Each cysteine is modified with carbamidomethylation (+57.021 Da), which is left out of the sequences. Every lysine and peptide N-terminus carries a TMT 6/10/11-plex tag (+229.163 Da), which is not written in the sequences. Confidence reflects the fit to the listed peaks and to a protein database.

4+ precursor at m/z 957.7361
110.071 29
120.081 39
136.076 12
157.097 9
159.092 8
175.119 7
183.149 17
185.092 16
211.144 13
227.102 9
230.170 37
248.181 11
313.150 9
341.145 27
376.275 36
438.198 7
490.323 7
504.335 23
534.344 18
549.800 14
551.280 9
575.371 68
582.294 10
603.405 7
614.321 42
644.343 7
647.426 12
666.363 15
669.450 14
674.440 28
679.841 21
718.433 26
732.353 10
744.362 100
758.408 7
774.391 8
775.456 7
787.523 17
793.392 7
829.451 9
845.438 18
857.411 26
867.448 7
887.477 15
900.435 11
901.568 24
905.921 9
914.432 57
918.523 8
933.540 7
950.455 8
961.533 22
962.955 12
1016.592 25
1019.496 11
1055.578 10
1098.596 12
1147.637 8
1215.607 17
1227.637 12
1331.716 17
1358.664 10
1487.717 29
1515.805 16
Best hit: FILDGWHEMEPENPLFQPSPSMN[Deamidated]NLVAQK (confidence 95%)
Mods: deamidation on N23
Theoretical neutral mass: 3826.9104 Da
Bond coverage: 23 of 28
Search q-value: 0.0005
From protein: Hydroxyacyl-coenzyme A dehydrogenase, mitochondrial (Hadh, Q61425)
Precursor neutral mass: 3826.915 Da
Annotation: 376.28: y1 +K, 504.34: y2 +Q, 575.37: y3 +A, 674.44: y4 +V, 787.52: y5 +L, 901.57: y6 +N, 1016.59: y7 +N[Deamidated], 1147.64: y8 +M, 1331.72: y10 +PS, 666.36: y10 2+, 1515.81: y12 +PS, 758.41: y12 2+, 490.32: b2 +FI, 603.41: b3 +L, 718.43: b4 +D, 775.46: b5 +G, 961.53: b6 +W, 1098.60: b7 +H, 549.80: b7 2+, 1227.64: b8 +E, 614.32: b8 2+, 1358.66: b9 +M, 679.84: b9 2+, 1487.72: b10 +E, 744.36: b10 2+, 857.41: b12 2+ +PE, 914.43: b13 2+ +N, 962.96: b14 2+ +P, 1019.50: b15 2+ +L, 905.92: b13-NH3 2+, 933.54: a6, 157.10: int. PS-CO, 183.15: int. PL-CO, 185.09: int. PS, 211.14: int. PL, 227.10: int. EP, 313.15: int. QPS, 341.15: int. PEN, 438.20: int. PENP, 551.28: int. PENPL, 110.07: immonium H, 120.08: immonium F, 159.09: immonium W, 230.17: cleaved tag

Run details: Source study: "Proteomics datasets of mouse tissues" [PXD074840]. Sample origin: Mus musculus. Sample details: strain: C57BL/6N; sex: male and female mixed in TMT set. enzyme=trypsin. The instrument in this experiment was Orbitrap Exploris 240; ions were fragmented by HCD.